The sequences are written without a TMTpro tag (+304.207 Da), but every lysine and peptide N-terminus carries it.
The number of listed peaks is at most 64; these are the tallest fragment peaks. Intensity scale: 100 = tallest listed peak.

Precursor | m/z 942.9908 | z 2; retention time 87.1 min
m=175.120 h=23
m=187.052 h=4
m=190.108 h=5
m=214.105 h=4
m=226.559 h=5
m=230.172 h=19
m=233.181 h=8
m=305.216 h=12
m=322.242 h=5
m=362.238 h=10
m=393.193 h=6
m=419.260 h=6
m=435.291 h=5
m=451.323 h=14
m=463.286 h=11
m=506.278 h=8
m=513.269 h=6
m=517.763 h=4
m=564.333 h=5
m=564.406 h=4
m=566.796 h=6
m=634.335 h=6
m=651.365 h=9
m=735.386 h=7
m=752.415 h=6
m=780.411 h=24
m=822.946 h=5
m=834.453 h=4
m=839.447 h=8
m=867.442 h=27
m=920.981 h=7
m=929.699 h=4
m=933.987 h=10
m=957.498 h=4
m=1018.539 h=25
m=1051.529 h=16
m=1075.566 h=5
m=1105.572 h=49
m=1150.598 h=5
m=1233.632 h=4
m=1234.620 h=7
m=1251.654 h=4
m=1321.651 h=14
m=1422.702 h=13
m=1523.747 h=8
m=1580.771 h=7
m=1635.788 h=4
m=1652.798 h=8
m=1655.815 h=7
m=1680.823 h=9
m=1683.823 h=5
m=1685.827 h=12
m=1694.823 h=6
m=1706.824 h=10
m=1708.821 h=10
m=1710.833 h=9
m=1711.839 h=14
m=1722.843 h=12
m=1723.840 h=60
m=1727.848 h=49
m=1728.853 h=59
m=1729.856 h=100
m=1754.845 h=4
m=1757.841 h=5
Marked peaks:
* 1105.572 = y10+
* 867.442 = b6+
* 1018.539 = y9+
* 780.411 = b5+
* 175.120 = y1+
* 1051.529 = b8+
* 1321.651 = y12+
* 1422.702 = y13+
* 305.216 = whole tag
* 463.286 = b2+
* 362.238 = b1+
* 933.987 = p-H2O++
* 651.365 = b4+
* 506.278 = y4+
* 1523.747 = y14+
* 839.447 = a6+
* 735.386 = y6+
* 1234.620 = y11+
* 393.193 = y3+
* 634.335 = y5+
* 752.415 = a5+
* 513.269 = int. PSVTQ
* 1150.598 = b9+
* 564.333 = b3+
* 435.291 = a2+
* 1251.654 = b10+
* 834.453 = y7+
* 1233.632 = b10-H2O+
Putative peptide: GTTSESPSVTQLSMR 99%
Chemical formula: C71[13C]7H134N20[15N]2O29S
Calculated mass: 1883.9583 Da
Precursor error: +4.6 ppm
Share of listed intensity explained: 40%
Backbone bonds with an ion: 12 of 14
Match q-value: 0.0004
Order not fixed by the main ion series: P7-S8, S13-M14

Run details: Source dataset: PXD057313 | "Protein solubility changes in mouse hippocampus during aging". Species sampled: Mus musculus. The sample: run type: fraction series; material: hippocampus; fraction: 34. The peptides result from digestion with trypsin. Acquired on Orbitrap Exploris 480 with HCD.